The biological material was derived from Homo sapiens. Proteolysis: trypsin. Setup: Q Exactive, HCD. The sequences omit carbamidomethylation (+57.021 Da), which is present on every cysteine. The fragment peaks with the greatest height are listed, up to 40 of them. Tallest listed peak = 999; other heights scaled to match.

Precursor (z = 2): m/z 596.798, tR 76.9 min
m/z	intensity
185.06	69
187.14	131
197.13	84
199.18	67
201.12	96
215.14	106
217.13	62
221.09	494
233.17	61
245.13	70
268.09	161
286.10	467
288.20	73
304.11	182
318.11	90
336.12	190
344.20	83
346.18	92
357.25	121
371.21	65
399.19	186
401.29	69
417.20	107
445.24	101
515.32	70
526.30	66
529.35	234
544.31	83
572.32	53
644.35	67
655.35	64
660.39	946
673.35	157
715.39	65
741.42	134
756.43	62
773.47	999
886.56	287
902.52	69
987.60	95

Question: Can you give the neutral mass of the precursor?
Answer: M = (m/z − 1.00728) × 2 = 1191.581 Da.

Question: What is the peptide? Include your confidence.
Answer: TPFVVEIADW[Oxidation]
Reliability: fairly confident, 90%
Lower-ranked matches: none

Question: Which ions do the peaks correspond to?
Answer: [(221.09, "y1"), (318.11, "y2-H2O"), (336.12, "y2"), (344.20, "int(PFV)"), (346.18, "b3"), (445.24, "b4"), (526.30, "b5-H2O"), (544.31, "b5"), (655.35, "b6-H2O"), (673.35, "b6")]

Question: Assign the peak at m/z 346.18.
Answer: The ion b3 accounts for m/z 346.18: the first 3 residues (TPF), charge 1+.

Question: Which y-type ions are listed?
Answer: y1 and y2.